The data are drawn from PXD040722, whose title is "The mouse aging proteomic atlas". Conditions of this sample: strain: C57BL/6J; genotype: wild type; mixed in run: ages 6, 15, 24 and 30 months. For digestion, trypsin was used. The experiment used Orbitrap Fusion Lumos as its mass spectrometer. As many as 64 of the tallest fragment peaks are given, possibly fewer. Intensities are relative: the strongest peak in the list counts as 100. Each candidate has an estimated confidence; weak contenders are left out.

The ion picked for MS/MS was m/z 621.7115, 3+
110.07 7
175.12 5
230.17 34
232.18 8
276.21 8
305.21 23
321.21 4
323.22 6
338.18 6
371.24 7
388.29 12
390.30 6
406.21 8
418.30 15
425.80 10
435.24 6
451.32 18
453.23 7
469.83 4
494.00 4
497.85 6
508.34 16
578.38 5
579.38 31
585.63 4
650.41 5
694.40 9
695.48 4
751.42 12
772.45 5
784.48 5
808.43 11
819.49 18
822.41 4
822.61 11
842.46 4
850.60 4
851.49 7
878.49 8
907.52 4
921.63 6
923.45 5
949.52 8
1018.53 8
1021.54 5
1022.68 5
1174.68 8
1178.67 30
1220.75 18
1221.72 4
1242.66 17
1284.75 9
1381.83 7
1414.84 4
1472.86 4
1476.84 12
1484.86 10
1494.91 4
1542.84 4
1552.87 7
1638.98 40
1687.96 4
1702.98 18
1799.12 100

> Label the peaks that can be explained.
[(451.32, "y1"), (508.34, "y2"), (579.38, "y3"), (694.40, "y4"), (418.30, "b1"), (850.60, "b2"), (425.80, "b2(2+)"), (921.63, "b3"), (1022.68, "b4"), (1284.75, "b6"), (878.49, "y6-64"), (949.52, "y7-64"), (1381.83, "y8-64"), (1220.75, "b6-64"), (390.30, "a1"), (822.61, "a2"), (305.21, "intact tag")]

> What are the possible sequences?
* [+304.2071]-LK[+304.2071]ATM[+15.9949]DAGK[+304.2071] 0.99

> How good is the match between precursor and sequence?
theoretical_mz=621.7112; error=+0.5 ppm.

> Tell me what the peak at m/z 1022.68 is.
m/z 1022.68 represents b4, namely the first 4 residues (LKAT), charge 1+.